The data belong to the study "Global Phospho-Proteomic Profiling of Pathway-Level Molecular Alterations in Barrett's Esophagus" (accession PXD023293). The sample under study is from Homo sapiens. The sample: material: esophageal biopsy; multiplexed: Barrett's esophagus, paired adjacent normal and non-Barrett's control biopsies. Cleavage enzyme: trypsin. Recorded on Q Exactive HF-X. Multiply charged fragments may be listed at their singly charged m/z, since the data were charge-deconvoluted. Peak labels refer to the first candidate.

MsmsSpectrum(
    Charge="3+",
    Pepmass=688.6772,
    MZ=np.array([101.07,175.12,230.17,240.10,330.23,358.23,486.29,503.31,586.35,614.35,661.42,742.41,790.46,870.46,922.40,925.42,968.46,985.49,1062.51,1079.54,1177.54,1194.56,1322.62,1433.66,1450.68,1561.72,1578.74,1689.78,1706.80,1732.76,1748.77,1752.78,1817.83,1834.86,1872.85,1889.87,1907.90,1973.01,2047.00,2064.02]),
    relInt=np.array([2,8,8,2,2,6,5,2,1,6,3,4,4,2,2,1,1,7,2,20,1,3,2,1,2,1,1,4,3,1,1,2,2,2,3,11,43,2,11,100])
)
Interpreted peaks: y(1) +R 175.12 | y(3) +K[+229.1629]E 661.42 | y(4) +E 790.46 | y(6) +C[+57.0215]E 1079.54 | y(7) +D 1194.56 | y(8) +Q 1322.62 | y(9) +Q 1450.68 | y(10) +Q 1578.74 | y(11) +Q 1706.80 | b(1) +[+229.1629]-Q 358.23 | b(2) +Q 486.29 | b(3) +Q 614.35 | b(4) +Q 742.41 | b(5) +Q 870.46 | b(6) +D 985.49 | y(6)-NH3 1062.51 | y(7)-NH3 1177.54 | y(9)-NH3 1433.66 | y(10)-NH3 1561.72 | y(11)-NH3 1689.78 | b(6)-NH3 968.46 | a(1) 330.23 | a(3) 586.35 | prec 2064.02 | Q immonium 101.07 | intact tag 230.17
Interpretation: [+229.1629]-QQQQQDC[+57.0215]EEK[+229.1629]ER
Confidence: secure, 99%
Other possibilities: none in contention
Elemental formula: C77[13C]8H140N24[15N]2O31S | Precursor error: -0.5 ppm | Share of listed intensity explained: 70% | Cleavages seen: 9 of 11 | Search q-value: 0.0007 | Protein's organism: Homo sapiens